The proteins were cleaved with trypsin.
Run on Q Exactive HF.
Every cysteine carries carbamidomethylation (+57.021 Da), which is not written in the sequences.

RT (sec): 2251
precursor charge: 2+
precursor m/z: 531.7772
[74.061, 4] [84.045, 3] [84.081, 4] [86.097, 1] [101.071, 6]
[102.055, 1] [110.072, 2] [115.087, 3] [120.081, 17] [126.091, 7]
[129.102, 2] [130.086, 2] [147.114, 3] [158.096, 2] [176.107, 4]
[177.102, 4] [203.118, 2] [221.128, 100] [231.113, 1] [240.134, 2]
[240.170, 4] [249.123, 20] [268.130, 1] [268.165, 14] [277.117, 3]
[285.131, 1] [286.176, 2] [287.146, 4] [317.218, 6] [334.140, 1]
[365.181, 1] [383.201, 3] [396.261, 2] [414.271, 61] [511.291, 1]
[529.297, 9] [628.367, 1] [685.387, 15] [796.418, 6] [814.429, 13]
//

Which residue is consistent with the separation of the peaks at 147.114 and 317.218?
The gap comes to 170.104. The residue that fits is lysine (K) with acetylation, residue mass 170.106.

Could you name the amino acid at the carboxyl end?
Lysine, symbol K.

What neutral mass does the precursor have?
M = (m/z − 1.00728) × 2 = 1061.540 Da.

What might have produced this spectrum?
TFEGVDPK[+42.0106]K 0.99

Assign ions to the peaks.
221.13 (a2) | 414.27 (y3) | 249.12 (b2) | 120.08 (imm(F)) | 685.39 (y6) | 268.17 (int PK[+42.0106]) | 814.43 (y7) | 529.30 (y4) | 126.09 (imm(K(ac)-NH3)) | 317.22 (y2) | 796.42 (y7-H2O) | 84.08 (imm(K-NH3)) | 240.17 (int PK[+42.0106]-CO) | 74.06 (a1) | 277.12 (int FE) | 147.11 (y1) | 84.05 (imm(E-H2O)) | 130.09 (y1-NH3) | 396.26 (y3-H2O) | 129.10 (y1-H2O) | 511.29 (y4-H2O) | 628.37 (y5) | 334.14 (int FEG) | 102.06 (imm(E)) | 231.11 (b2-H2O)

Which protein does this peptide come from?
Rab GDP dissociation inhibitor beta (Gdi2, Q61598), residues 157 to 165.

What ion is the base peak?
The peak at m/z 221.128 is the ion a2, which here means the first 2 residues (TF), charge 1+, minus CO.

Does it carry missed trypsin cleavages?
No.